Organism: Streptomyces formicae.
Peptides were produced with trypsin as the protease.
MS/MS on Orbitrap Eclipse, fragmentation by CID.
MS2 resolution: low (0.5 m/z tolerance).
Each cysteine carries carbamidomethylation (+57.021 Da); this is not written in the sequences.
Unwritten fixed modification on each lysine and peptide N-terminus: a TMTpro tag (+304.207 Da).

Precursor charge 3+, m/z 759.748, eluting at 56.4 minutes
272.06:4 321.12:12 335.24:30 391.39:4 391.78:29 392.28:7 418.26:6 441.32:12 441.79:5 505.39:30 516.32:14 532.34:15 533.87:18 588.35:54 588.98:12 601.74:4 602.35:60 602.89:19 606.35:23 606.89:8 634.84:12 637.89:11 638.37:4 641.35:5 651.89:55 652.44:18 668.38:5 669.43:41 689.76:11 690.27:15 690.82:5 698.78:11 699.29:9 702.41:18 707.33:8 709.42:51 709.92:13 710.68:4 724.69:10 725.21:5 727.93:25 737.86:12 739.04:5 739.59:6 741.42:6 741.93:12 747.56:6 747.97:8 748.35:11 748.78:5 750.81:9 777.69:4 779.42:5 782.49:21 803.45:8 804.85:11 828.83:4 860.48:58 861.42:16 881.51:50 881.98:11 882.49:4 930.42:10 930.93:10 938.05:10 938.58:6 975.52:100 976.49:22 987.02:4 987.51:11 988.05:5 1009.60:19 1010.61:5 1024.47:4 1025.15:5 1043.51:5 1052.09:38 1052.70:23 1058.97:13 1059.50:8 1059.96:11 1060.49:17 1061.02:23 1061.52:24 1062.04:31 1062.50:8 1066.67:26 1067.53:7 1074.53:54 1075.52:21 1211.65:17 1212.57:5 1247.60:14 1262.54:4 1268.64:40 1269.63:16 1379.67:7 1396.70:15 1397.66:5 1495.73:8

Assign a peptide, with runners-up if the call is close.
  LGGHIVQGHVDGTGEIVER (confidence 0.99)

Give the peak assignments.
  516.32 y(4)
  702.41 y(6)
  803.45 y(7)
  860.48 y(8)
  975.52 y(9)
  1074.53 y(10)
  1211.65 y(11)
  606.35 y(11)²⁺
  1268.64 y(12)
  634.84 y(12)²⁺
  1396.70 y(13)
  698.78 y(13)²⁺
  1495.73 y(14)
  748.35 y(14)²⁺
  804.85 y(15)²⁺
  930.93 y(18)²⁺
  418.26 b(1)
  532.34 b(3)
  669.43 b(4)
  335.24 b(4)²⁺
  782.49 b(5)
  391.78 b(5)²⁺
  441.32 b(6)²⁺
  1009.60 b(7)
  505.39 b(7)²⁺
  1066.67 b(8)
  533.87 b(8)²⁺
  602.35 b(9)²⁺
  651.89 b(10)²⁺
  709.42 b(11)²⁺
  737.86 b(12)²⁺
  588.35 b(15)³⁺
  938.05 b(16)²⁺
  987.51 b(17)²⁺
  1052.09 b(18)²⁺
  1379.67 y(13)-NH3
  779.42 b(13)-H2O²⁺
  881.51 b(15)²⁺ or b(6)
  861.42 y(8) 13C
  976.49 y(9) 13C
  1010.61 b(7) 13C
  1067.53 b(8) 13C
  1075.52 y(10) 13C
  1212.57 y(11) 13C
  1269.63 y(12) 13C
  1397.66 y(13) 13C

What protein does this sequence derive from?
Riboflavin synthase (KY5_1193c, A0A291Q3A3), residues 93 to 111.

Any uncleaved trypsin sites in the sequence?
None present.